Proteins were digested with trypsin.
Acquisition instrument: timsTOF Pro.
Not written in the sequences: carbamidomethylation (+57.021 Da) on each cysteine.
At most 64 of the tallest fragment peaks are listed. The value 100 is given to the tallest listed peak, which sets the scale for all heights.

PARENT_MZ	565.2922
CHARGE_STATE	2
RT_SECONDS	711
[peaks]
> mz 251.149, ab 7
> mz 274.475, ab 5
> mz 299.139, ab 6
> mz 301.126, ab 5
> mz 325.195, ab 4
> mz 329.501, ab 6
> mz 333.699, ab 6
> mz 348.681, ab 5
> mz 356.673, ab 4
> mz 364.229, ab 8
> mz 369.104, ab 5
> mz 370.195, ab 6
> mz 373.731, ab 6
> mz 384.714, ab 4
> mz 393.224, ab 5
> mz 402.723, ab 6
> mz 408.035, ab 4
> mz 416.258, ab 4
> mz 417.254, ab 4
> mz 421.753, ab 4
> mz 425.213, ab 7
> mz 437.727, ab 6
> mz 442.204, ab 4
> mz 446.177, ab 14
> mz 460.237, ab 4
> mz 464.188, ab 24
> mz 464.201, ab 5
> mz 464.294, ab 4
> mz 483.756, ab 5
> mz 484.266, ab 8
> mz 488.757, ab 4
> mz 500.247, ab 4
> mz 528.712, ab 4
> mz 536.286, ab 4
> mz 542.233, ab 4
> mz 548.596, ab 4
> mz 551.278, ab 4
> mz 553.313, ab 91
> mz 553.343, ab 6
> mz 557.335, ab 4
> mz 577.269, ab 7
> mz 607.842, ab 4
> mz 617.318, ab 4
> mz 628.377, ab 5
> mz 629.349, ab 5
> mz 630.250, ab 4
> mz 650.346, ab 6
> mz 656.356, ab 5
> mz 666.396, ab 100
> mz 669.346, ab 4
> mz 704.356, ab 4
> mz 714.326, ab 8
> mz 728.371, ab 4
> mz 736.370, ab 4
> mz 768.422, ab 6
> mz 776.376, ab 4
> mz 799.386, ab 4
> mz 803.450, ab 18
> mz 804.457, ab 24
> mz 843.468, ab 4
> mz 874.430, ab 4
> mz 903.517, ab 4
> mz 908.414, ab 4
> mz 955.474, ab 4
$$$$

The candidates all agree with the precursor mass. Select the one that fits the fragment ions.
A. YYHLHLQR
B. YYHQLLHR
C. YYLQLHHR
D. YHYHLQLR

The answer is A, YYHLHLQR. Matched fragment ions of the b and y series: 8 for A, 4 for B, 2 for C and 6 for D.

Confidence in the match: 99%
Matched peaks: internal HL at 251.15, a(2) at 299.14, internal YH at 301.13, y(5)(2+) at 333.70, internal LHL at 364.23, y(3) at 416.26, b(3)-H2O at 446.18, b(3) at 464.19, y(7)(2+) at 483.76, y(4)-NH3 at 536.29, y(4) at 553.31, b(4) at 577.27, y(5) at 666.40, b(5) at 714.33, y(6) at 803.45, b(7) at 955.47